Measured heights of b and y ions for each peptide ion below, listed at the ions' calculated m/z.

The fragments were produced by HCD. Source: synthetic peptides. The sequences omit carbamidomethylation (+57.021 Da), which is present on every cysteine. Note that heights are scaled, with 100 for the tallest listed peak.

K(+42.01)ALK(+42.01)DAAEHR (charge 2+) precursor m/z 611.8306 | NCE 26
981.511,100 "y8";698.322,79 "y6";868.427,63 "y7";242.150,61 "b2";355.234,43 "b3";491.259,41 "y8^2"
583.295,39 "y5";312.178,30 "y2";1052.548,23 "y9";512.258,20 "y4";441.220,19 "y3";175.119,18 "y1"
526.778,18 "y9^2";640.366,17 "b5";525.340,14 "b4";1048.542,11 "b9";911.483,6 "b8";434.717,3 "y7^2"
711.404,3 "b6";782.441,3 "b7"

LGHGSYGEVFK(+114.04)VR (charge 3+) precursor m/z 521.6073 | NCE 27
663.394,100 "y4";801.353,75 "b8";516.325,41 "y3";332.200,28 "y4^2";274.187,20 "y2";900.421,20 "b9"
762.462,19 "y5";401.180,16 "b8^2";672.310,13 "b7";175.119,11 "y1";381.735,8 "y5^2";615.289,8 "b6"
725.365,5 "y12^2";450.714,4 "b9^2";308.172,3 "b3";891.505,3 "y6";1047.489,2 "b10"

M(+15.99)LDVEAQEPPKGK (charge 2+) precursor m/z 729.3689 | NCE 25
526.335,100 "y5";983.516,42 "y9";932.403,38 "b8";261.127,34 "b2";854.473,30 "y8";1197.611,30 "y11"
376.154,26 "b3";1082.584,26 "y10";475.222,22 "b4";204.134,18 "y2";655.377,16 "y6";604.265,12 "b5"
599.309,10 "y11^2";783.436,10 "y7";803.360,10 "b7";675.302,8 "b6";147.113,6 "y1";429.282,6 "y4"
1029.456,4 "b9";1254.604,4 "b11";1310.695,2 "y12"

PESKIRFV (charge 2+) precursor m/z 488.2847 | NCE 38
749.467,100 "y6";878.509,71 "y7";534.340,24 "y4";227.103,23 "b2";662.435,14 "y5";421.256,13 "y3"
118.086,5 "y1";265.155,4 "y2";314.135,3 "b3";375.237,3 "y6^2";331.721,2 "y5^2";356.211,2 "b6^2"

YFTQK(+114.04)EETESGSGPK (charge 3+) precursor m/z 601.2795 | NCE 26
746.350,100 "y13^2";762.363,39 "y8";532.273,36 "y6";311.139,32 "b2";661.315,29 "y7";631.797,24 "y11^2"
819.884,24 "y14^2";891.405,19 "y9";1020.448,11 "y10";445.241,10 "y5";695.826,10 "y12^2";381.685,6 "y8^2"
412.187,6 "b3";520.738,5 "b7^2";540.245,5 "b4";782.383,5 "b5";1262.586,5 "y11";301.187,4 "y3"
571.262,4 "b8^2";911.426,4 "b6";1040.468,4 "b7";456.217,3 "b6^2";244.166,2 "y2";388.219,2 "y4"
635.783,2 "b9^2";147.113,1 "y1";391.695,1 "b5^2"

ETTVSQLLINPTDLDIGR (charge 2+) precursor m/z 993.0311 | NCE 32
1000.506,100 "y9";886.463,83 "y8";1113.590,68 "y10";1226.674,57 "y11";345.224,42 "y3";573.336,29 "y5"
1339.758,26 "y12";1554.849,26 "y14";232.140,14 "y2";332.145,13 "b3";759.388,13 "b7";460.251,11 "y4"
431.214,7 "b4";872.472,7 "b8";1467.817,7 "y13";688.362,6 "y6";175.119,5 "y1";646.304,5 "b6"
231.098,4 "b2";789.410,4 "y7";518.246,3 "b5";557.299,2 "y10^2";670.383,2 "y12^2";827.462,2 "y15^2"
1653.917,2 "y15"

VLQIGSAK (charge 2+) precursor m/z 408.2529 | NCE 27
603.346,100 "y6";475.287,49 "y5";716.430,41 "y7";213.160,35 "b2";362.203,33 "y4";341.218,11 "b3"
147.113,9 "y1";358.719,9 "y7^2";218.150,6 "y2";305.182,6 "y3";302.177,3 "y6^2"

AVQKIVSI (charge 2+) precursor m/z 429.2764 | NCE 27
219.134,100 "y2";687.440,97 "y6";171.113,73 "b2";132.102,59 "y1";540.350,46 "b5";639.419,44 "b6"
559.381,39 "y5";726.451,38 "b7";299.171,28 "b3";393.758,17 "y7^2";427.266,16 "b4";344.224,10 "y6^2"
318.202,6 "y3";363.729,6 "b7^2";431.286,3 "y4";786.508,3 "y7"

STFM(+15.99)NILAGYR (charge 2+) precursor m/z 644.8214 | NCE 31
579.325,100 "y5";806.452,67 "y7";466.241,51 "y4";395.204,31 "y3";692.409,28 "y6";953.487,25 "y8"
175.119,15 "y1";189.087,11 "b2";1100.556,11 "y9";550.781,10 "y9^2";483.191,7 "b4";336.155,6 "b3"
338.182,5 "y2";477.247,5 "y8^2";710.318,5 "b6";597.234,3 "b5";601.305,3 "y10^2"